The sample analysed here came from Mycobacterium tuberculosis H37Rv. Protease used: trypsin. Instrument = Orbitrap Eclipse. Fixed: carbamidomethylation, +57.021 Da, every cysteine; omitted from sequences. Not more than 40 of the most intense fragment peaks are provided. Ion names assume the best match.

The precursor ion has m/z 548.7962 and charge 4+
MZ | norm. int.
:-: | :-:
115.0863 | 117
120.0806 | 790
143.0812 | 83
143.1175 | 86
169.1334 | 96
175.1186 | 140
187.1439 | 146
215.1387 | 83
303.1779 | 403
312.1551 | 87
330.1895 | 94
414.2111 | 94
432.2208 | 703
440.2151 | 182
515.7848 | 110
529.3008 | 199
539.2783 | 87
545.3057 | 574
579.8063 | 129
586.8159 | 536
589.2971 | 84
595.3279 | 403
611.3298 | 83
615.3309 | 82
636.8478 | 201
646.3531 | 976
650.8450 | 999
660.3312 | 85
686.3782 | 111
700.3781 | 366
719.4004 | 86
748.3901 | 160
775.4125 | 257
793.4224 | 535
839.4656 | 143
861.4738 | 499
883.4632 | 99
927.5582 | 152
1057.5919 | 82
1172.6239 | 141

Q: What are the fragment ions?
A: b12++ (650.8450); y6+ (646.3531); immonium F (120.0806); y4+ (432.2208); y5+ (545.3057); b11++ (586.8159); y7+ (793.4224); b8+ (861.4738); y3+ (303.1779); b13++ (700.3781); y7-H2O+ (775.4125); b10++ (529.3008); internal PVDQ (440.2151); b7+ (748.3901); internal TL-CO (187.1439); b11+ (1172.6239); y1+ (175.1186); a2+ (115.0863); y4-H2O+ (414.2111); internal PVD (312.1551); internal TL (215.1387); b2+ (143.0812); b6+ (611.3298); b10+ (1057.5919)

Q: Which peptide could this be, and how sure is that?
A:
* AAAFIHHLPVDQVFTLEAGR [high]

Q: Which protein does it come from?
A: Acetoacetate decarboxylase (Rv3519, O53564), residues 97 to 116.

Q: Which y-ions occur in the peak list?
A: y1, y3, y4, y5, y6 and y7.

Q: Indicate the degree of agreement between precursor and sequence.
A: The calculated m/z is 548.7957, so the error is +0.9 ppm.

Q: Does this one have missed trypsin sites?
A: Missed sites: 0.